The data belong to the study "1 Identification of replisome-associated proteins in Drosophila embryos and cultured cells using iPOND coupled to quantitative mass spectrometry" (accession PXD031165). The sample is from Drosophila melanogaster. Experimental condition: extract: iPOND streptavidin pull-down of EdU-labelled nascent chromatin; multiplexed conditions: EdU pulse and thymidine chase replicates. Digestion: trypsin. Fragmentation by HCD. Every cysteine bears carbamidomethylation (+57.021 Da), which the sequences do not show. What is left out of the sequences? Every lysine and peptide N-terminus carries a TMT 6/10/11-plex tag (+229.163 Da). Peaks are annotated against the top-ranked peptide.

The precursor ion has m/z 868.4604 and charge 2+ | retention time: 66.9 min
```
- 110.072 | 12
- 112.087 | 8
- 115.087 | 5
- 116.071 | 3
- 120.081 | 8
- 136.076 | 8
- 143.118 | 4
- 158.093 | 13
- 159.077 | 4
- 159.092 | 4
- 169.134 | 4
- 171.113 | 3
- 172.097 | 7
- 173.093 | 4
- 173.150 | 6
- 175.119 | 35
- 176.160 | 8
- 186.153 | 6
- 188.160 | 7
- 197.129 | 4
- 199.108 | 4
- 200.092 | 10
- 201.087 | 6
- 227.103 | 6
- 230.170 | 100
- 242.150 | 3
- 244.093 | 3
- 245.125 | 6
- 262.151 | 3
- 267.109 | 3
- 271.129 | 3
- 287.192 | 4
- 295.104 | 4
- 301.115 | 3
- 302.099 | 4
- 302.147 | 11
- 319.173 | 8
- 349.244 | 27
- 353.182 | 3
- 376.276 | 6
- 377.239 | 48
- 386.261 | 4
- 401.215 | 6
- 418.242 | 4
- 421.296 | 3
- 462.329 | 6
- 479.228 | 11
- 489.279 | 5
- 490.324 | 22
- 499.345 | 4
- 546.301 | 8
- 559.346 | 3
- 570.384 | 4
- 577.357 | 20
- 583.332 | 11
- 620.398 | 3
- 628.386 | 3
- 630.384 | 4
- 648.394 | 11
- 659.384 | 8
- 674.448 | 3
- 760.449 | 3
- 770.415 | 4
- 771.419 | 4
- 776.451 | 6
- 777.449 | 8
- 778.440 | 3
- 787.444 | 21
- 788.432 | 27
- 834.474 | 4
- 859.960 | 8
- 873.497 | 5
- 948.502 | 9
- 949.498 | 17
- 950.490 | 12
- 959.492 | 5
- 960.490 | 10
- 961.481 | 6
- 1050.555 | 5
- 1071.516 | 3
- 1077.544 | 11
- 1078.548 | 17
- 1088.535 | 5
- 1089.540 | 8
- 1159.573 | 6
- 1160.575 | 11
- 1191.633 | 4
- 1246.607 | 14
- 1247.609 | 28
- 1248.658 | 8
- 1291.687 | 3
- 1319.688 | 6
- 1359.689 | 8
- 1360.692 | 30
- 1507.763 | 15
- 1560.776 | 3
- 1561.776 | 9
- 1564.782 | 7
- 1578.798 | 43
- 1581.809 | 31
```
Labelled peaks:
* 175.119 = y1
* 262.151 = y2
* 319.173 = y3
* 418.242 = y4
* 489.279 = y5
* 546.301 = y6
* 659.384 = y7
* 788.432 = y8
* 1088.535 = y11
* 1159.573 = y12
* 1246.607 = y13
* 1359.689 = y14
* 377.239 = b1
* 490.324 = b2
* 577.357 = b3
* 648.394 = b4
* 776.451 = b5
* 948.502 = b7
* 1077.544 = b8
* 158.093 = y1-NH3
* 245.125 = y2-NH3
* 302.147 = y3-NH3
* 401.215 = y4-NH3
* 770.415 = y8-H2O
* 1071.516 = y11-NH3
* 559.346 = b3-H2O
* 630.384 = b4-H2O
* 349.244 = a1
* 462.329 = a2
* 620.398 = a4
* 242.150 = int LGA
* 301.115 = int QGD
* 302.099 = int GDQ(+0.98)
* 112.087 = imm. R-NH3
* 120.081 = imm. F
* 230.170 = tag ion
Top candidate: FLSAQGDQ(+0.98)LGAVGSR [fair, 70%]; else FLSAQ(+0.98)GDQLGAVGSR [speculative, 25%]
Same sequence; the site is what is uncertain.
Measured neutral mass: 1734.906 Da